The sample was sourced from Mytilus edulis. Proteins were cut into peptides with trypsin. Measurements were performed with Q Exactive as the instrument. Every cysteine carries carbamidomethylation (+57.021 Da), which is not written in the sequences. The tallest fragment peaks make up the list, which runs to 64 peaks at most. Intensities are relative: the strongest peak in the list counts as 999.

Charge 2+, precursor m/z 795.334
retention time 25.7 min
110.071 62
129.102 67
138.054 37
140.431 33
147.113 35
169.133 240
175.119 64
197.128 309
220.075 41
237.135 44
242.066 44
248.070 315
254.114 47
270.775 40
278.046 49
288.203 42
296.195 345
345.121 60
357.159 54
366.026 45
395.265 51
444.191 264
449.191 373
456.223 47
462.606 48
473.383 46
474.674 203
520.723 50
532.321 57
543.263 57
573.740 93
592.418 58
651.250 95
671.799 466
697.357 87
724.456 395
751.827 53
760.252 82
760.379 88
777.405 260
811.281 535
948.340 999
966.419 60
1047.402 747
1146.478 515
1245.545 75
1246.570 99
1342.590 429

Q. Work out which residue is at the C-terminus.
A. Arginine [R].

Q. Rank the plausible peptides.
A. SCPVVVHCSDGCGR
Conf.: secure

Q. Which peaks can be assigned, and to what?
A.
m/z 110.071: imm(H)
m/z 169.133: internal PV-28
m/z 175.119: y1
m/z 197.128: internal PV
m/z 220.075: a2
m/z 237.135: internal VH
m/z 248.070: b2
m/z 296.195: internal PVV
m/z 345.121: b3
m/z 357.159: internal CPV
m/z 395.265: internal PVVV
m/z 444.191: b4
m/z 449.191: y4
m/z 474.674: y8^2
m/z 532.321: internal PVVVH
m/z 543.263: b5
m/z 573.740: y10^2
m/z 651.250: y6
m/z 671.799: y12^2
m/z 811.281: y7
m/z 948.340: y8
m/z 1047.402: y9
m/z 1146.478: y10
m/z 1245.545: y11
m/z 1342.590: y12

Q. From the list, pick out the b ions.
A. b2, b3, b4 and b5.

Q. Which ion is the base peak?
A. The identity of the m/z 948.340 peak is y8: the last 8 residues (HCSDGCGR), charge 1+.